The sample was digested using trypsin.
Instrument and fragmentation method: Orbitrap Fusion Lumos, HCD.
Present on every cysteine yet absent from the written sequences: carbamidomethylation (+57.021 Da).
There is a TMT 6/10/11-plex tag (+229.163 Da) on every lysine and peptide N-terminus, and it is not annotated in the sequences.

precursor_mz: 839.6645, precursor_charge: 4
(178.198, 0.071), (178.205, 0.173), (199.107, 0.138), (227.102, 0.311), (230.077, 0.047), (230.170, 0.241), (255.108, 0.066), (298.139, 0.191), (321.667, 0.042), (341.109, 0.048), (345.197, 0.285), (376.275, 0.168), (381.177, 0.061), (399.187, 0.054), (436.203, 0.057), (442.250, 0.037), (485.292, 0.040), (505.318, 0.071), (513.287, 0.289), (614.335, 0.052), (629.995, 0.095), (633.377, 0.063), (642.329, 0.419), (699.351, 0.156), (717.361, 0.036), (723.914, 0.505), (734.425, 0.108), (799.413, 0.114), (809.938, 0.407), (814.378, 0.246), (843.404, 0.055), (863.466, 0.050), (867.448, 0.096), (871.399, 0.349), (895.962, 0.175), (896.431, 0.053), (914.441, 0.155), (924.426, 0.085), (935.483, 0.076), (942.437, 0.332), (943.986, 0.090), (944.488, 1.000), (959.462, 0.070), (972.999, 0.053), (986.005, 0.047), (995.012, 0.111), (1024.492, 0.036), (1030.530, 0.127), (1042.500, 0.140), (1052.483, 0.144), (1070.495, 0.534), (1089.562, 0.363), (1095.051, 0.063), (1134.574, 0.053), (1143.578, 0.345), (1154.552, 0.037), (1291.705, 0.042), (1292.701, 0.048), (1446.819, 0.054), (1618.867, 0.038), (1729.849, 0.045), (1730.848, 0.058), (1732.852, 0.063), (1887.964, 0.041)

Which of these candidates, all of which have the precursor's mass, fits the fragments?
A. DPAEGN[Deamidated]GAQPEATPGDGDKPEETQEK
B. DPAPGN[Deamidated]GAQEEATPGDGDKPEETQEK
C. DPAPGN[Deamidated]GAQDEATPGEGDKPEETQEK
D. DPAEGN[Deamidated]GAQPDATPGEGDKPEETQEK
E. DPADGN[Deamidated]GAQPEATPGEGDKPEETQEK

A, i.e. DPAEGN[Deamidated]GAQPEATPGDGDKPEETQEK. Number of matched b and y ions: 28 for A, 21 for B, 13 for C, 21 for D and 13 for E.

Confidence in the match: 0.99
Labelled peaks: 199.107 internal TP, 227.102 internal PE, 230.077 internal GN[Deamidated]G, 230.170 whole tag, 298.139 internal PAE, 345.197 b1, 376.275 y1, 399.187 internal PEAT, 442.250 b2, 485.292 a3, 505.318 y2, 513.287 b3, 614.335 a4, 629.995 y13 3+, 633.377 y3, 642.329 b4, 699.351 b5, 723.914 y8 2+, 734.425 y4, 799.413 internal PGDGDK, 809.938 y10 2+, 814.378 b6, 843.404 a7, 863.466 y5, 867.448 y11 2+, 871.399 b7, 895.962 y12 2+, 914.441 a8, 924.426 b8-H2O, 935.483 y13-H2O 2+, 942.437 b8, 944.488 y13 2+, 986.005 y14-H2O 2+, 995.012 y14 2+, 1030.530 y15 2+, 1042.500 a9, 1052.483 b9-H2O, 1070.495 b9, 1089.562 y7, 1095.051 y16 2+, 1134.574 y17-H2O 2+, 1143.578 y17 2+, 1446.819 y8, 1618.867 y10, 1887.964 y13